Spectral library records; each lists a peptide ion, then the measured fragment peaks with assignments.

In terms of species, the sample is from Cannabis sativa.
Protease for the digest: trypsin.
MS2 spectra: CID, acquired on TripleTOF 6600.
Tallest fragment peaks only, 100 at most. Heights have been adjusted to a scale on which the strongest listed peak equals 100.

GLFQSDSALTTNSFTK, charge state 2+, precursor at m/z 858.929
mz 101.071 | abundance 9 | assignment imm. Q,
mz 110.071 | abundance 7,
mz 116.069 | abundance 5,
mz 120.080 | abundance 100 | assignment imm. F,
mz 126.052 | abundance 7,
mz 126.059 | abundance 5,
mz 127.084 | abundance 5,
mz 129.101 | abundance 7 | assignment y(1)-H2O,
mz 130.086 | abundance 5 | assignment y(1)-NH3,
mz 130.097 | abundance 5,
mz 136.077 | abundance 7,
mz 143.121 | abundance 5,
mz 147.111 | abundance 5 | assignment y(1),
mz 165.102 | abundance 28,
mz 169.139 | abundance 5,
mz 171.111 | abundance 5 | assignment b(2),
mz 183.086 | abundance 5,
mz 188.106 | abundance 5,
mz 204.085 | abundance 9,
mz 216.096 | abundance 5,
mz 226.124 | abundance 12,
mz 230.155 | abundance 5,
mz 235.109 | abundance 7 | assignment int SF,
mz 240.170 | abundance 5,
mz 248.160 | abundance 9 | assignment y(2),
mz 249.117 | abundance 5,
mz 259.102 | abundance 7,
mz 272.168 | abundance 5,
mz 273.165 | abundance 5,
mz 276.130 | abundance 12,
mz 282.168 | abundance 5,
mz 305.157 | abundance 5,
mz 310.175 | abundance 5,
mz 313.112 | abundance 5,
mz 318.179 | abundance 14 | assignment b(3),
mz 329.175 | abundance 5,
mz 335.211 | abundance 7,
mz 340.164 | abundance 5,
mz 341.110 | abundance 5,
mz 344.147 | abundance 5,
mz 344.194 | abundance 5,
mz 361.140 | abundance 5 | assignment int SDSA,
mz 363.167 | abundance 7 | assignment int FQS,
mz 369.174 | abundance 5,
mz 382.167 | abundance 5,
mz 383.202 | abundance 5,
mz 395.168 | abundance 5,
mz 395.233 | abundance 14 | assignment y(3),
mz 404.164 | abundance 5,
mz 404.176 | abundance 5,
mz 407.240 | abundance 5,
mz 418.247 | abundance 5,
mz 436.137 | abundance 5,
mz 448.174 | abundance 5,
mz 454.150 | abundance 7,
mz 454.163 | abundance 5,
mz 457.200 | abundance 5,
mz 461.188 | abundance 5,
mz 472.178 | abundance 5,
mz 474.214 | abundance 5,
mz 474.227 | abundance 5,
mz 482.255 | abundance 23 | assignment y(4),
mz 488.256 | abundance 5,
mz 502.265 | abundance 7,
mz 519.256 | abundance 5,
mz 524.280 | abundance 5,
mz 533.225 | abundance 5,
mz 533.278 | abundance 7 | assignment b(5),
mz 538.257 | abundance 5,
mz 579.279 | abundance 5 | assignment y(5)-NH3,
mz 584.263 | abundance 5,
mz 588.243 | abundance 5,
mz 592.323 | abundance 5,
mz 596.312 | abundance 9 | assignment y(5),
mz 597.268 | abundance 5,
mz 618.290 | abundance 5,
mz 626.241 | abundance 5,
mz 690.298 | abundance 5,
mz 697.338 | abundance 21,
mz 697.363 | abundance 21 | assignment y(6),
mz 703.306 | abundance 5,
mz 726.346 | abundance 5,
mz 731.339 | abundance 5,
mz 733.701 | abundance 5,
mz 762.362 | abundance 7,
mz 798.388 | abundance 21 | assignment y(7),
mz 798.421 | abundance 19,
mz 911.468 | abundance 30,
mz 911.498 | abundance 7 | assignment y(8),
mz 982.513 | abundance 14 | assignment y(9),
mz 1069.523 | abundance 19,
mz 1069.566 | abundance 23 | assignment y(10),
mz 1083.480 | abundance 7,
mz 1184.595 | abundance 32 | assignment y(11),
mz 1184.621 | abundance 12,
mz 1254.564 | abundance 9 | assignment y(12)-NH3,
mz 1271.577 | abundance 28,
mz 1271.625 | abundance 37 | assignment y(12),
mz 1271.672 | abundance 7,
mz 1399.646 | abundance 9 | assignment y(13)
Chance of being right: 99%

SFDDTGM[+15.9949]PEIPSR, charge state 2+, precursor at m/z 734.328
mz 101.069 | abundance 3,
mz 110.072 | abundance 3,
mz 112.051 | abundance 3,
mz 115.086 | abundance 3,
mz 116.070 | abundance 3,
mz 119.082 | abundance 3,
mz 120.077 | abundance 4,
mz 124.036 | abundance 3,
mz 127.045 | abundance 3,
mz 127.085 | abundance 4,
mz 127.093 | abundance 3,
mz 129.107 | abundance 4,
mz 140.085 | abundance 3,
mz 144.067 | abundance 3,
mz 147.112 | abundance 3,
mz 152.053 | abundance 4,
mz 157.101 | abundance 4,
mz 157.134 | abundance 3,
mz 162.092 | abundance 4,
mz 166.058 | abundance 3,
mz 169.061 | abundance 4,
mz 175.117 | abundance 9 | assignment y(1),
mz 203.105 | abundance 3,
mz 207.112 | abundance 27 | assignment a(2),
mz 207.126 | abundance 3,
mz 225.124 | abundance 3,
mz 232.144 | abundance 4,
mz 235.111 | abundance 13 | assignment b(2),
mz 258.138 | abundance 3,
mz 261.126 | abundance 3,
mz 263.101 | abundance 3 | assignment int FD,
mz 269.101 | abundance 3,
mz 273.130 | abundance 3,
mz 282.048 | abundance 3,
mz 283.137 | abundance 3,
mz 327.162 | abundance 4,
mz 331.117 | abundance 3,
mz 340.191 | abundance 4,
mz 350.131 | abundance 4 | assignment b(3),
mz 358.191 | abundance 3,
mz 359.202 | abundance 48 | assignment y(3),
mz 384.106 | abundance 3,
mz 403.673 | abundance 3,
mz 412.194 | abundance 3,
mz 421.152 | abundance 3,
mz 435.239 | abundance 3,
mz 454.154 | abundance 3,
mz 455.211 | abundance 3,
mz 458.155 | abundance 3,
mz 465.120 | abundance 3,
mz 465.156 | abundance 4 | assignment b(4),
mz 472.274 | abundance 3,
mz 472.297 | abundance 13 | assignment y(4),
mz 505.161 | abundance 3,
mz 508.270 | abundance 3,
mz 526.240 | abundance 3,
mz 536.191 | abundance 3,
mz 548.192 | abundance 3 | assignment b(5)-H2O,
mz 566.210 | abundance 3 | assignment b(5),
mz 587.201 | abundance 3,
mz 601.322 | abundance 4 | assignment y(5),
mz 604.200 | abundance 3,
mz 606.760 | abundance 3,
mz 610.160 | abundance 3,
mz 611.142 | abundance 3,
mz 612.867 | abundance 3,
mz 614.276 | abundance 3,
mz 623.205 | abundance 3,
mz 652.287 | abundance 3,
mz 681.369 | abundance 4 | assignment y(6)-NH3,
mz 689.368 | abundance 4,
mz 698.383 | abundance 100 | assignment y(6),
mz 702.320 | abundance 3 | assignment precursor-CH4SO++,
mz 706.240 | abundance 3,
mz 706.272 | abundance 4,
mz 712.896 | abundance 3,
mz 716.344 | abundance 3,
mz 725.820 | abundance 3 | assignment precursor-NH3++,
mz 727.349 | abundance 3,
mz 736.322 | abundance 3,
mz 752.239 | abundance 3,
mz 764.373 | abundance 3,
mz 767.307 | abundance 3,
mz 770.239 | abundance 3,
mz 770.268 | abundance 4 | assignment b(7),
mz 781.411 | abundance 4 | assignment y(7)-CH4SO,
mz 811.443 | abundance 3,
mz 838.417 | abundance 7,
mz 838.448 | abundance 9,
mz 838.473 | abundance 6,
mz 845.428 | abundance 4 | assignment y(7),
mz 902.438 | abundance 18 | assignment y(8),
mz 939.478 | abundance 7,
mz 1003.459 | abundance 6,
mz 1054.499 | abundance 9,
mz 1106.499 | abundance 4,
mz 1118.501 | abundance 9 | assignment y(10),
mz 1169.509 | abundance 7,
mz 1169.571 | abundance 7,
mz 1233.525 | abundance 10 | assignment y(11)
Chance of being right: 99%

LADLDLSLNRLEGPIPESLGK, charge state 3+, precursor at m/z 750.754
mz 102.059 | abundance 11,
mz 110.072 | abundance 11,
mz 120.079 | abundance 22,
mz 127.049 | abundance 7,
mz 127.090 | abundance 7,
mz 129.100 | abundance 37,
mz 130.065 | abundance 7,
mz 131.116 | abundance 7,
mz 136.078 | abundance 22,
mz 143.116 | abundance 7,
mz 147.111 | abundance 7 | assignment y(1),
mz 157.134 | abundance 37 | assignment a(2),
mz 157.145 | abundance 7,
mz 159.099 | abundance 7,
mz 163.087 | abundance 7,
mz 171.112 | abundance 15,
mz 183.153 | abundance 7,
mz 185.128 | abundance 48 | assignment b(2),
mz 201.111 | abundance 11,
mz 201.132 | abundance 15,
mz 204.135 | abundance 33 | assignment y(2),
mz 212.063 | abundance 7,
mz 215.138 | abundance 7,
mz 227.098 | abundance 7,
mz 227.173 | abundance 7,
mz 229.116 | abundance 22,
mz 235.103 | abundance 7,
mz 243.129 | abundance 7,
mz 244.103 | abundance 7,
mz 245.130 | abundance 7,
mz 251.155 | abundance 7,
mz 255.155 | abundance 7,
mz 266.119 | abundance 7,
mz 268.116 | abundance 7,
mz 272.166 | abundance 11,
mz 281.112 | abundance 7,
mz 283.140 | abundance 11,
mz 285.149 | abundance 7,
mz 286.125 | abundance 7,
mz 289.122 | abundance 7,
mz 296.112 | abundance 11,
mz 300.154 | abundance 100 | assignment b(3),
mz 303.178 | abundance 7,
mz 314.136 | abundance 15 | assignment int PES,
mz 317.222 | abundance 7 | assignment y(3),
mz 317.609 | abundance 7,
mz 323.195 | abundance 7,
mz 344.148 | abundance 18 | assignment int DLD,
mz 344.224 | abundance 7,
mz 359.200 | abundance 7,
mz 379.159 | abundance 7,
mz 385.246 | abundance 11,
mz 397.198 | abundance 7,
mz 404.238 | abundance 15,
mz 404.263 | abundance 11,
mz 409.207 | abundance 15,
mz 415.175 | abundance 11,
mz 415.195 | abundance 11,
mz 427.217 | abundance 7 | assignment int IPES,
mz 434.219 | abundance 7,
mz 462.243 | abundance 7,
mz 463.224 | abundance 7,
mz 509.271 | abundance 7,
mz 510.289 | abundance 7,
mz 512.259 | abundance 7,
mz 528.262 | abundance 18 | assignment b(5),
mz 529.216 | abundance 7,
mz 543.270 | abundance 7,
mz 547.296 | abundance 11 | assignment b(10)-H2O++,
mz 549.255 | abundance 7,
mz 630.321 | abundance 33,
mz 630.343 | abundance 92 | assignment y(6),
mz 630.382 | abundance 11,
mz 631.382 | abundance 11,
mz 641.347 | abundance 11 | assignment b(6),
mz 705.384 | abundance 11 | assignment y(13)++,
mz 742.368 | abundance 11,
mz 747.359 | abundance 11,
mz 761.942 | abundance 18 | assignment y(14)++,
mz 805.450 | abundance 37 | assignment y(15)++,
mz 840.462 | abundance 18,
mz 862.009 | abundance 15,
mz 862.488 | abundance 26,
mz 897.509 | abundance 18 | assignment y(9),
mz 897.553 | abundance 11,
mz 919.483 | abundance 15,
mz 919.509 | abundance 37 | assignment y(17)++,
mz 976.056 | abundance 18 | assignment y(18)++,
mz 976.516 | abundance 15,
mz 980.563 | abundance 22,
mz 981.534 | abundance 11,
mz 1033.535 | abundance 15,
mz 1033.575 | abundance 48 | assignment y(19)++,
mz 1065.442 | abundance 11,
mz 1065.606 | abundance 22,
mz 1069.061 | abundance 33 | assignment y(20)++,
mz 1093.645 | abundance 11,
mz 1169.642 | abundance 18,
mz 1208.649 | abundance 41,
mz 1436.789 | abundance 15
Chance of being right: 99%